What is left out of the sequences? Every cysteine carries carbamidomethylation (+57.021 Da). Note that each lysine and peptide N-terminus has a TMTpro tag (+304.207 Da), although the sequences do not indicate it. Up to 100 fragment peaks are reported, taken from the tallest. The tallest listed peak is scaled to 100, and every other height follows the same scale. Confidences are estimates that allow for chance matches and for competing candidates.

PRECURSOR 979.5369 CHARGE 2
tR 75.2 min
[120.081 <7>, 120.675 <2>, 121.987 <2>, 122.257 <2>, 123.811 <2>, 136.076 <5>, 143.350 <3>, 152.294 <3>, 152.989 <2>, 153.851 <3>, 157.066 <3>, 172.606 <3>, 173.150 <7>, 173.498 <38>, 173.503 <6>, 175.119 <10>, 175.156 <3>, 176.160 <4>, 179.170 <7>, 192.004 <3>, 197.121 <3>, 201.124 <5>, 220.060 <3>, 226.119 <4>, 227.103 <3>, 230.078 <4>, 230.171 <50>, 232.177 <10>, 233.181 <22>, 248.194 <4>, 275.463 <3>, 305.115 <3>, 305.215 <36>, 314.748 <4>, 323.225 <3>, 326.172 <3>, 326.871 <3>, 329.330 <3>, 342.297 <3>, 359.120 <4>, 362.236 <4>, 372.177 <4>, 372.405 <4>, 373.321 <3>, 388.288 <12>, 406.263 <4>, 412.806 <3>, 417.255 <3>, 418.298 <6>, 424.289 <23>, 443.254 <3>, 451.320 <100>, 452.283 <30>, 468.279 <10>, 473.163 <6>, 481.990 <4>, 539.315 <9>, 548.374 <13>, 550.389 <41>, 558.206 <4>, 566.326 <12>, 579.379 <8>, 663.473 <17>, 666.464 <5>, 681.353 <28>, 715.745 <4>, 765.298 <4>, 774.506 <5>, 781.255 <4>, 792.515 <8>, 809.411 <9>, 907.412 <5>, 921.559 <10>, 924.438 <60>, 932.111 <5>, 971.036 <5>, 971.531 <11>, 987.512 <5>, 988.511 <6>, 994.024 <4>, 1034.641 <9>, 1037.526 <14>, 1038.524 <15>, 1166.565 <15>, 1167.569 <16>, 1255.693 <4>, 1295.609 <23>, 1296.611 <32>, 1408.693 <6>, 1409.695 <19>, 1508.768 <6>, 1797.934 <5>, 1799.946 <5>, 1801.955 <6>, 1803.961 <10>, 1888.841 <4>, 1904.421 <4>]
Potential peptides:
1. FNDQDIEEIVK (confident)
Mods: only the fixed ones
Calculated monoisotopic mass: 1957.0654 Da
Precursor error: -3.1 ppm
Bonds covered: 10 of 10
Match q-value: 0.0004
Order not shown by the fragments: none
Labelled peaks: 120.081 [immonium F]; 230.078 [int(ND)]; 305.215 [tag ion]; 359.120 [int(DQD)]; 372.177 [int(IEE)]; 424.289 [a1]; 451.320 [y1]; 452.283 [b1]; 473.163 [int(NDQD)]; 550.389 [y2]; 566.326 [b2]; 663.473 [y3]; 681.353 [b3]; 774.506 [y4-H2O]; 792.515 [y4]; 809.411 [b4]; 907.412 [b5-NH3]; 921.559 [y5]; 924.438 [b5]; 971.036 [p-NH3++]; 1034.641 [y6]; 1037.526 [b6]; 1038.524 [b6 isotope]; 1166.565 [b7]; 1167.569 [b7 isotope]; 1295.609 [b8]; 1296.611 [b8 isotope]; 1408.693 [b9]

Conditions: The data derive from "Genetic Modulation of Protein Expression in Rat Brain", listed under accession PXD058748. Sampled organism(s): Rattus norvegicus. Recorded for this sample: material: whole brain. Digestion enzyme: trypsin. Which instrument and fragmentation? Orbitrap Fusion and HCD.